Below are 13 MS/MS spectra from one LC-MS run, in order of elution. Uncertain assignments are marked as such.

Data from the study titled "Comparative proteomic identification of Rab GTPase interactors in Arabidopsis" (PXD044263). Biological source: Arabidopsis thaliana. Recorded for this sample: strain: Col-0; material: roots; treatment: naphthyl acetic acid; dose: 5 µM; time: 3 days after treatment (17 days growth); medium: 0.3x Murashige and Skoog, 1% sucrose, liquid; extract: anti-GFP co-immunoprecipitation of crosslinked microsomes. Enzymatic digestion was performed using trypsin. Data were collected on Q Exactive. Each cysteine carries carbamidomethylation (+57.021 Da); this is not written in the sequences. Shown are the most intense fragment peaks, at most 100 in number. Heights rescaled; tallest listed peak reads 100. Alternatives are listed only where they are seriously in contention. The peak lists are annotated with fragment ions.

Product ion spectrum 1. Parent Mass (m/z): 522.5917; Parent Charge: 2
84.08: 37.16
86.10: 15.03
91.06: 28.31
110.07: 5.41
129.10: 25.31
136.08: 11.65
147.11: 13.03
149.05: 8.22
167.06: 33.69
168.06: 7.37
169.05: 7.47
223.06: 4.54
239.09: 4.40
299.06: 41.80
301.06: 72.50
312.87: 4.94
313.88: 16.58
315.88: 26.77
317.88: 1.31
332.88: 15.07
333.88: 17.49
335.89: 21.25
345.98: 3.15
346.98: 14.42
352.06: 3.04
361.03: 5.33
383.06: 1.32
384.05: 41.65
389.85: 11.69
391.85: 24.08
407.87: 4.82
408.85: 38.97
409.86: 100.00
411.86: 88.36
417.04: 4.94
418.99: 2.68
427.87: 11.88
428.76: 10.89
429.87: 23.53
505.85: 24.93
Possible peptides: no confident match

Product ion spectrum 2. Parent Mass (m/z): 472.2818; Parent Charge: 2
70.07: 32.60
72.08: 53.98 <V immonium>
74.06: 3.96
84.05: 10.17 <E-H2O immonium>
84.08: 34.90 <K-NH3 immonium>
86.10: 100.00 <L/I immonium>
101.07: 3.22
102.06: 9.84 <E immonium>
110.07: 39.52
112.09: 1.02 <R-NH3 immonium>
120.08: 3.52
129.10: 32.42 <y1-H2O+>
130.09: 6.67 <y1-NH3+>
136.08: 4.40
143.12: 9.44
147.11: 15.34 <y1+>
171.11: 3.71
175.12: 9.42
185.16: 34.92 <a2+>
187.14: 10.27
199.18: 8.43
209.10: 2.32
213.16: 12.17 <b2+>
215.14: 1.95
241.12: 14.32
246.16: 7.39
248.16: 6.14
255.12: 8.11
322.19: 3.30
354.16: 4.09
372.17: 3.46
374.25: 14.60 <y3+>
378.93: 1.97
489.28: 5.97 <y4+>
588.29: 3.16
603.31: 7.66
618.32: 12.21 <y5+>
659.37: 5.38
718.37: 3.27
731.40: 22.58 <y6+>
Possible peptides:
- VIIEDARK (strong)

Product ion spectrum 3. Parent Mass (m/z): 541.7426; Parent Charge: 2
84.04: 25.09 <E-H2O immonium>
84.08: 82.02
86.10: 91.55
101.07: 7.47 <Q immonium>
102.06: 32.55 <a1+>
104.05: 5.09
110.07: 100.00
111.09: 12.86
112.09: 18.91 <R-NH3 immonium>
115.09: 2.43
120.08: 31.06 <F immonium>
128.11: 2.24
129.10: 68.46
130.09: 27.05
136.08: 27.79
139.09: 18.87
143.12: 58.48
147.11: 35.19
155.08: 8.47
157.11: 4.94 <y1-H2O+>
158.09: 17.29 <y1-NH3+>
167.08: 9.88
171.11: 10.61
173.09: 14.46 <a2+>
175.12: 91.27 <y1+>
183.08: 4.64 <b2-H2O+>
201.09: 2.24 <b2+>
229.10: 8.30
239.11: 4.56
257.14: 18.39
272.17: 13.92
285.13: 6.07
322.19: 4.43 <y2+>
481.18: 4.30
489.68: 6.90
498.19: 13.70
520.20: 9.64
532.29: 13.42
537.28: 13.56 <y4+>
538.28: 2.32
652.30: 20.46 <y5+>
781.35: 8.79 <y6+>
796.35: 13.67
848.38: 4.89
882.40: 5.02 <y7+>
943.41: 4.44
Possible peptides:
- EATEDSQFR (strong)

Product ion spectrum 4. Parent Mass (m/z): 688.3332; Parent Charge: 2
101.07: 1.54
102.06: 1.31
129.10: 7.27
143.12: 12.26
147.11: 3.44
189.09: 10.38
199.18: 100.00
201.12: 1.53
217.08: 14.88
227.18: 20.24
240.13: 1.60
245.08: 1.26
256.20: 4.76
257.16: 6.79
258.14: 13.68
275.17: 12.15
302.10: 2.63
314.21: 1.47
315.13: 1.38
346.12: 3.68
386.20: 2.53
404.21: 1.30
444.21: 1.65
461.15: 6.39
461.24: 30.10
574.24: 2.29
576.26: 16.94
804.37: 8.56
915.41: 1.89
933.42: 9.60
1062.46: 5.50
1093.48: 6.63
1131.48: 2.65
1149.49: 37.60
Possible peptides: none found

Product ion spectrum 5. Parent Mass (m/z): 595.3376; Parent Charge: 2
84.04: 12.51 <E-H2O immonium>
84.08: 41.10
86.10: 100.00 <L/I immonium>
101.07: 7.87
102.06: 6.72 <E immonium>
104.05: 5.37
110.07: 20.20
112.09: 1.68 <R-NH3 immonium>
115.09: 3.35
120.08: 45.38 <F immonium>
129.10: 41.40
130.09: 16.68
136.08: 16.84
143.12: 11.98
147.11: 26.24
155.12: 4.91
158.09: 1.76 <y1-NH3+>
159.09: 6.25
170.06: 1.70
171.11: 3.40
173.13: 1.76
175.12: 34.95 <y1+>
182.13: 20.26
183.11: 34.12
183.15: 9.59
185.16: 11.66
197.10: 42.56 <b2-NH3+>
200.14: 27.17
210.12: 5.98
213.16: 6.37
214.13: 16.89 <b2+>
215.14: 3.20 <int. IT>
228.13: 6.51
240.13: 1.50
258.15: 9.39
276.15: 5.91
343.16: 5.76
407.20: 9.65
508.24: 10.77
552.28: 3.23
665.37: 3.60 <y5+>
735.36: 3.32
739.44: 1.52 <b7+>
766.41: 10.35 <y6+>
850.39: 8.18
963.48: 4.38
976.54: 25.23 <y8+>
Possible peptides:
- GRPITTLFER (moderate)
Probable second peptide in the scan: QVLDNLTMEK, charge 2, m/z 595.81; its peaks: y1+ 147.11, b2+ 228.13, y2+ 276.15, y3+ 407.20, y4+ 508.24, y7+ 850.39, y8+ 963.48

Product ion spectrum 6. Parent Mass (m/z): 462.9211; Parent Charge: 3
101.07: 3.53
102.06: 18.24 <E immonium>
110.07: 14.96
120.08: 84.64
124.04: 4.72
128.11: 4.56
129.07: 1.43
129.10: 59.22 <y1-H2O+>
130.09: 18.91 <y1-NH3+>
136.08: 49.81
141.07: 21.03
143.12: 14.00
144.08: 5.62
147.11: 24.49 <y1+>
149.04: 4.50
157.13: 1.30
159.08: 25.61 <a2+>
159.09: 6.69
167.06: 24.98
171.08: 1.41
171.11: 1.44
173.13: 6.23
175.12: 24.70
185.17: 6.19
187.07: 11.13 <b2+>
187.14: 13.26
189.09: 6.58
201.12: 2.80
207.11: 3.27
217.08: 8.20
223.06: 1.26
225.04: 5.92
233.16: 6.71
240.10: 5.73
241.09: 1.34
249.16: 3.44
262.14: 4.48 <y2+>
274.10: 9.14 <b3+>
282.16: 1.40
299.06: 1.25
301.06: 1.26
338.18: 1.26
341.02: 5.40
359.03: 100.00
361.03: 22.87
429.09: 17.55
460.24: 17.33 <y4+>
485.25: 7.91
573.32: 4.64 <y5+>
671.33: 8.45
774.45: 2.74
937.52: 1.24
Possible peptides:
- GESEGLLKLPTDK (strong)

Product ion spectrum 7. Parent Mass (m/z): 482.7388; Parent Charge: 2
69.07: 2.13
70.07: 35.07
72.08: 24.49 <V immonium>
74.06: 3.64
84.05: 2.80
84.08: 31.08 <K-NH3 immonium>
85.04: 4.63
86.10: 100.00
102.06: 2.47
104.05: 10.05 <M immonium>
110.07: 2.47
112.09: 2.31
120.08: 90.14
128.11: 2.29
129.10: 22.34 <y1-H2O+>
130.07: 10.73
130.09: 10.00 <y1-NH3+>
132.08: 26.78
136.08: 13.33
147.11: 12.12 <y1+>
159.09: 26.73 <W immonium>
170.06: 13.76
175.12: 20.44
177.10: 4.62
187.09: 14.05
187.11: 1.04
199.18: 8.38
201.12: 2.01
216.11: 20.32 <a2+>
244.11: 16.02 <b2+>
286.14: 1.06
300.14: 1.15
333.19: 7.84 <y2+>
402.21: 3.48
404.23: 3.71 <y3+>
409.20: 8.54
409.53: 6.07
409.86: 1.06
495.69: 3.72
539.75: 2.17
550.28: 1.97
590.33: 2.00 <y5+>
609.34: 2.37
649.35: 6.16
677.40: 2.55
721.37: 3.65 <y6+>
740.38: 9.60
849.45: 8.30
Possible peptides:
- GWMSVAWK (moderate)

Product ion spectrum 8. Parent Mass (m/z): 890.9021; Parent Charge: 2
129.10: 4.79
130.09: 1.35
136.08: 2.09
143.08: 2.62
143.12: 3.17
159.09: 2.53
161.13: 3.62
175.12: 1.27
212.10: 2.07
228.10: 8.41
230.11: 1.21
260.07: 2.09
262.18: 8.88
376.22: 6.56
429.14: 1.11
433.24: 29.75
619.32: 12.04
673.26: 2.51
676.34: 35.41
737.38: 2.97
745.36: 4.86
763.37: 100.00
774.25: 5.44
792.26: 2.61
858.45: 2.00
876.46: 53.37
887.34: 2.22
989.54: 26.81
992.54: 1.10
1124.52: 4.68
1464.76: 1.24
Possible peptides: not identified

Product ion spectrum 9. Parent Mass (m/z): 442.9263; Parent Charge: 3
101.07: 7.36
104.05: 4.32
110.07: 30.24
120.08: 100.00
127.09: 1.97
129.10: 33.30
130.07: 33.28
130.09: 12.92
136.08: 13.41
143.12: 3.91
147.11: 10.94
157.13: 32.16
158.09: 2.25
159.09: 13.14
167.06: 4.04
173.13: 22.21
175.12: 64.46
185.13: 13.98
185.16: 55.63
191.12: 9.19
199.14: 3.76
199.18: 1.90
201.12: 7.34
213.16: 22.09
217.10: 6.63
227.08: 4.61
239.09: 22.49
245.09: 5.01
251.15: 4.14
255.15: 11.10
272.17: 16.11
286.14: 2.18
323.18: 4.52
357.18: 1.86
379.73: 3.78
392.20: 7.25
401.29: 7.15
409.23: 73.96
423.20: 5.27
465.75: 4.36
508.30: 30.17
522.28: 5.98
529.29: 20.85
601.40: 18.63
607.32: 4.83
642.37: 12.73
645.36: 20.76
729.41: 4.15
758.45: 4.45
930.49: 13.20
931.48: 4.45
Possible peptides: unassigned

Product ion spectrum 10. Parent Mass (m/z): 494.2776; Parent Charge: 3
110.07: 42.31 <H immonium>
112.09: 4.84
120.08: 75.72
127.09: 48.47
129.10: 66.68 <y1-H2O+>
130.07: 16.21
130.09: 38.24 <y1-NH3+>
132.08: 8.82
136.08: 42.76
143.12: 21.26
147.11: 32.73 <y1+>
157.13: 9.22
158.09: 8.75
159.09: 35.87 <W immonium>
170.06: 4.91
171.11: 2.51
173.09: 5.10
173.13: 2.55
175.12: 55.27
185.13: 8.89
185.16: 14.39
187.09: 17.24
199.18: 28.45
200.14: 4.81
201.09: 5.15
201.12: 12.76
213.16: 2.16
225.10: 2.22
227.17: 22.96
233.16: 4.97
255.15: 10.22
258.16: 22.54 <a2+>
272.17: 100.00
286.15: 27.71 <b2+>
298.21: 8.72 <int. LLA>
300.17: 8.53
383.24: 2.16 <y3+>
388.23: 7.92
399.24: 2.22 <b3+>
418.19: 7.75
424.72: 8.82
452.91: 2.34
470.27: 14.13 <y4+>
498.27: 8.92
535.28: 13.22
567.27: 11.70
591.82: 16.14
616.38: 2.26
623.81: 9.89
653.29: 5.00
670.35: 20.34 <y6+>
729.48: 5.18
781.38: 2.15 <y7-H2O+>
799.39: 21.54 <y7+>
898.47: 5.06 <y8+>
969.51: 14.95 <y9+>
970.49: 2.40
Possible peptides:
- VWLLAVEAESHVK (very strong)

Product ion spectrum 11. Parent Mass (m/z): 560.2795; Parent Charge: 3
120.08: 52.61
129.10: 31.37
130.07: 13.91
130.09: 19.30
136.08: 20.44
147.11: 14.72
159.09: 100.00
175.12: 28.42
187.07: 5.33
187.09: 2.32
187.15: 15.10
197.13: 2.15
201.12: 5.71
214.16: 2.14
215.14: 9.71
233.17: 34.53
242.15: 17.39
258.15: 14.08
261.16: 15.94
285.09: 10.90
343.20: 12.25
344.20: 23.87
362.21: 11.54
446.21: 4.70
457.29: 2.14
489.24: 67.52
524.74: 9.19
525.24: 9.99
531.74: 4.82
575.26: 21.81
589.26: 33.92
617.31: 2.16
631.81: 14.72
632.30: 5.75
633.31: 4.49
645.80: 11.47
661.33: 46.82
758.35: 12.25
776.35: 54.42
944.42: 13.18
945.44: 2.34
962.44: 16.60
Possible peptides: no peptide assigned
Some peaks fit a peptide that may have been co-isolated: IFTLQIWDTAGQER, charge 3, m/z 559.96; its peaks: y1+ 175.12, b2+ 261.16, b3+ 362.21, y4+ 489.24, y6+ 661.33, y7+ 776.35, y8+ 962.44

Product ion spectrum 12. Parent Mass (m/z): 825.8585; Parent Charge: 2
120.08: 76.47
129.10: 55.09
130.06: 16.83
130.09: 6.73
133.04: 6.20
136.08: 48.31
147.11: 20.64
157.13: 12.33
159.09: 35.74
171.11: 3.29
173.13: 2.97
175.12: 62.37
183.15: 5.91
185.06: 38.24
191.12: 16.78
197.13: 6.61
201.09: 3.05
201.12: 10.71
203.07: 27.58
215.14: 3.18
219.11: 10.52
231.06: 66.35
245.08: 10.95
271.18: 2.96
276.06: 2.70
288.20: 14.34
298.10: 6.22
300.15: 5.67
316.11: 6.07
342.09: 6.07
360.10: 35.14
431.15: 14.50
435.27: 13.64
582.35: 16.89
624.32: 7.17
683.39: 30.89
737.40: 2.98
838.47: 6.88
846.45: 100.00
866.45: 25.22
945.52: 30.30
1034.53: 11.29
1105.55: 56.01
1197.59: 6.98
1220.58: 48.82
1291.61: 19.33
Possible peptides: unknown

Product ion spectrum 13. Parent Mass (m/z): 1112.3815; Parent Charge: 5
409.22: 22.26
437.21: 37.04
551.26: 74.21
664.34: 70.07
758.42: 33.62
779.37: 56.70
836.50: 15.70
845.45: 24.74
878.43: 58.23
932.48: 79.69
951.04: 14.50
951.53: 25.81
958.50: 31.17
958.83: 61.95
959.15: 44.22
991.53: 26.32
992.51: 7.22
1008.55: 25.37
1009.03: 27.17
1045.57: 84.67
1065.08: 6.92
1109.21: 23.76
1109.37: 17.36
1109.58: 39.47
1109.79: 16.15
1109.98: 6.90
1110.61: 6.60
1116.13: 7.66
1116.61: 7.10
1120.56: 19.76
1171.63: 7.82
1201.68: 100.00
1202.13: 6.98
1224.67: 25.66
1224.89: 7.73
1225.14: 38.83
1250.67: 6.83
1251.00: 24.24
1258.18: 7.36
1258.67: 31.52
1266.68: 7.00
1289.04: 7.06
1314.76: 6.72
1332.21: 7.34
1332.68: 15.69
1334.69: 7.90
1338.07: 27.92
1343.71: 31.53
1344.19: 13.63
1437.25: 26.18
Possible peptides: no confident match